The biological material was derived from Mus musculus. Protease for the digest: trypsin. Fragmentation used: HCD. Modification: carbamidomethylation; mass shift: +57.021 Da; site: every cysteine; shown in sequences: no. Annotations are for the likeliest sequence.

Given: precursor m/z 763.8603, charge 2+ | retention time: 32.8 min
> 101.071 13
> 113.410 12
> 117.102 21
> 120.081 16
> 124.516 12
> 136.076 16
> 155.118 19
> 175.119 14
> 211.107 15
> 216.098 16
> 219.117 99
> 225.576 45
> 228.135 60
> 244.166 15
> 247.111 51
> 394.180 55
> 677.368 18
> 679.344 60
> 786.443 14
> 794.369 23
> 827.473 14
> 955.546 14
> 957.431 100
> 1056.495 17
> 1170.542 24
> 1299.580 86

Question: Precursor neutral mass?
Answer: The expression (m/z − 1.00728) × 2 evaluates to 1525.706 Da.

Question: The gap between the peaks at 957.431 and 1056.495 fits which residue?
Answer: Spacing 99.064 -> valine (V), residue mass 99.068.

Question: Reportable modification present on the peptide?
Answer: Nope.

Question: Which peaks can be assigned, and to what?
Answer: 175.119 -> y1 +R; 679.344 -> y5; 794.369 -> y6 +D; 957.431 -> y7 +Y; 1056.495 -> y8 +V; 1170.542 -> y9 +N; 1299.580 -> y10 +E; 228.135 -> b2 +VQ; 211.107 -> b2-NH3; 101.071 -> immonium Q; 120.081 -> immonium F; 136.076 -> immonium Y

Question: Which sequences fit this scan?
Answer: VQENVYDEFVER
Assignment confidence: very strong

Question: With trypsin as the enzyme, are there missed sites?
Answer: There are none.

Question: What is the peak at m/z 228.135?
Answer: What appears at m/z 228.135 is b2, namely the first 2 residues (VQ), charge 1+.

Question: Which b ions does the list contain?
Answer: b2.